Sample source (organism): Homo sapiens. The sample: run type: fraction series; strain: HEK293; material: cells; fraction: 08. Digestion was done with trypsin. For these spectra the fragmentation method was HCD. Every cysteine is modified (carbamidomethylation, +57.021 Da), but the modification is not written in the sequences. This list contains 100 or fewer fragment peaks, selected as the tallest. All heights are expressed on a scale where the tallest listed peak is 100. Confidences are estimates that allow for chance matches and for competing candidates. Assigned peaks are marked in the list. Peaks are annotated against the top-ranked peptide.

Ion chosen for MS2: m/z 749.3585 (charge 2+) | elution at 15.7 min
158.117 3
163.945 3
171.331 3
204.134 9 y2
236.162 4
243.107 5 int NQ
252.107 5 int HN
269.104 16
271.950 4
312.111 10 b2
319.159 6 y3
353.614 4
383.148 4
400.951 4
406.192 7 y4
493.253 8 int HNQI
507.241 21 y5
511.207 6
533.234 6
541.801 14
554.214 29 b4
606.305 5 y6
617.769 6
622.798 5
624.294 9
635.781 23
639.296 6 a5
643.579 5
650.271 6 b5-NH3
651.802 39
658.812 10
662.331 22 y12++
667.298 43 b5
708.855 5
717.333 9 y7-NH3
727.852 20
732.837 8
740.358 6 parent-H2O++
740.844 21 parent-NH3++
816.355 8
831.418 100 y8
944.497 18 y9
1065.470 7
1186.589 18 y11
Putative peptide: (+43.01)-MHNQIPQVTSDGK, probability 0.99
Elemental formula: C61H100N20O22S; Mass error: -1.2 ppm; Explained intensity: 62%; Protein match: ATP-dependent RNA helicase DDX1 (DDX1, Q92499); Residues: 387-399